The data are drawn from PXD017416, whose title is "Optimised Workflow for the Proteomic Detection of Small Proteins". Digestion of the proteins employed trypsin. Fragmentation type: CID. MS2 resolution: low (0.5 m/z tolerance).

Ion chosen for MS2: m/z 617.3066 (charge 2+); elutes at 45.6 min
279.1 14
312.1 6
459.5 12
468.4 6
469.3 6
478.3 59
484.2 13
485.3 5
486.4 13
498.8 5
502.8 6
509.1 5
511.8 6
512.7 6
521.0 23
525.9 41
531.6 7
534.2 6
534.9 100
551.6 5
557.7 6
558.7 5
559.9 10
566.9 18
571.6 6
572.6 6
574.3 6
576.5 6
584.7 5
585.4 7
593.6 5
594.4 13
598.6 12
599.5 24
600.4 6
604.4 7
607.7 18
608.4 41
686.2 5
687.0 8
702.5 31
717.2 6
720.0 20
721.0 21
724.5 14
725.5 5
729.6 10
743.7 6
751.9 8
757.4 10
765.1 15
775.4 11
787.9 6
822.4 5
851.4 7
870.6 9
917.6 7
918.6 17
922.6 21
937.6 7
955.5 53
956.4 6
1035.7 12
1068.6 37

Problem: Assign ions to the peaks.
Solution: b9²⁺ at 534.9 | b8²⁺ at 478.3 | b8 at 955.5 | precursor-H2O²⁺ at 608.4 | b9 at 1068.6 | y7 at 922.6 | y9²⁺ at 566.9 | y2 at 279.1 | y8 at 1035.7 | b4 at 459.5 | y6 at 775.4 | y6-H2O at 757.4 | b8-H2O at 937.6 | b8 isotope at 956.4

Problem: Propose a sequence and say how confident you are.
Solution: TPIFEHTELF [confident, 99%]

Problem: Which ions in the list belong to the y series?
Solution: y2, y6, y7, y8 and y9.

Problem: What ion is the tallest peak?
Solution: m/z 534.9, ion b9²⁺, the first 9 residues (TPIFEHTEL), charge 2+.

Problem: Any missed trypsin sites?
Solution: None.